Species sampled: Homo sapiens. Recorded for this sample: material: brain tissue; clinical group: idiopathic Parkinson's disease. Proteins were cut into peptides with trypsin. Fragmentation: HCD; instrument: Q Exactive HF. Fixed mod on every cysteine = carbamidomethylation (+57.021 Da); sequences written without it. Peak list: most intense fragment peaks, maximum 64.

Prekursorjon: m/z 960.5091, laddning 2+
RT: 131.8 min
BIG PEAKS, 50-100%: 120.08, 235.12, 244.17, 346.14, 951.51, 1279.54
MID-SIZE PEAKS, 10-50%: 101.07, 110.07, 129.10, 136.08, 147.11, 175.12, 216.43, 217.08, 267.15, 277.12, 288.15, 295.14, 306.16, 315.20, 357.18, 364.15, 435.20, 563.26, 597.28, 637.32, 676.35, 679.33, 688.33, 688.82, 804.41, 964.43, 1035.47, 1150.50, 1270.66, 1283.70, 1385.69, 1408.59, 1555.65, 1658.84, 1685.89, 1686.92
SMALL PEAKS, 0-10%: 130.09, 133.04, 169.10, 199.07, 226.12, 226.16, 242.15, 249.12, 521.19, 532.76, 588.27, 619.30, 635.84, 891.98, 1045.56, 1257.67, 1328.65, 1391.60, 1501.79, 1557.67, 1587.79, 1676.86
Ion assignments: {"y(1)": 147.11, "y(2)": 244.17, "y(3)": 315.20, "y(12)": 1283.70, "y(14)": 1501.79, "y(16)": 1685.89, "y(17)(2+)": 891.98, "b(2)": 235.12, "b(3)": 306.16, "b(6)": 637.32, "b(10)(2+)": 532.76, "b(11)(2+)": 597.28, "b(16)": 1676.86, "y(1)-H2O": 129.10, "y(1)-NH3": 130.09, "y(2)-H2O": 226.16, "b(3)-H2O": 288.15, "b(6)-H2O": 619.30, "b(11)-H2O(2+)": 588.27, "b(13)-H2O(2+)": 688.33, "b(13)-NH3(2+)": 688.82, "b(16)-H2O": 1658.84, "precursor-H2O(2+)": 951.51, "immonium Q": 101.07, "immonium H": 110.07}
Match: HPALSMPMQAEVTLVAPK
Match confidence: 0.99
Close rivals: none close
Chemical formula: C85H142N22O24S2
Calculated monoisotopic mass: 1919.0009 Da
Precursor error: +1.4 ppm
Bonds covered: 10 of 17
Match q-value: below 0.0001
Protein match: Immunoglobulin superfamily member 21 (IGSF21, Q96ID5)
Residues: 325-342
Species: Homo sapiens
Neutral mass: 1919.004 Da
Likely co-fragmented peptide: DTFFEEDACQLQEMR (2+), giving y(1) 175.12, b(2) 217.08, b(3) 364.15, y(3) 435.20, y(4) 563.26, y(5) 676.35, y(6) 804.41, y(7) 964.43, y(8) 1035.47, y(9) 1150.50, y(10) 1279.54, y(11) 1408.59, y(12) 1555.65